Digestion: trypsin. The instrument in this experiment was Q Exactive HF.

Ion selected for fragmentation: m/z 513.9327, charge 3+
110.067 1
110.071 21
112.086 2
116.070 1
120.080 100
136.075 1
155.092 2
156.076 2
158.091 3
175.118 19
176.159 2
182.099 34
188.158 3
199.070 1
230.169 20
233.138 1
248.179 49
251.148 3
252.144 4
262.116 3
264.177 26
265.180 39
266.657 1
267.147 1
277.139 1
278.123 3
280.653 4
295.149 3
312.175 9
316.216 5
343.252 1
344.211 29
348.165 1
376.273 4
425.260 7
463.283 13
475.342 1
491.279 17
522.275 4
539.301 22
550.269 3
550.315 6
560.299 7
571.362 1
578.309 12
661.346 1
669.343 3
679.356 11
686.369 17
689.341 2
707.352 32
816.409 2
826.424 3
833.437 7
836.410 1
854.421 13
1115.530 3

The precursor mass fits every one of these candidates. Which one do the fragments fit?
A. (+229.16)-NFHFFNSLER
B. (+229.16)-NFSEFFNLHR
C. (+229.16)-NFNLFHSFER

B fits best. Matched b and y ion counts: 3 for A, 12 for B and 3 for C.

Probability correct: 99%
Interpreted peaks:
120.080,F immonium
707.352,b4
344.211,b1
539.301,y4
110.071,H immonium
230.169,intact tag
175.118,y1
686.369,y5
491.279,b2
854.421,b5
463.283,a2
578.309,b3
679.356,a4
312.175,y2
560.299,b3-H2O
425.260,y3
833.437,y6
550.315,a3
316.216,a1
522.275,y4-NH3
158.091,y1-NH3
826.424,a5
669.343,y5-NH3
1115.530,b7
295.149,y2-NH3
262.116,internal FN
251.148,internal LH
689.341,b4-H2O
112.086,R-NH3 immonium
816.409,y6-NH3
836.410,b5-H2O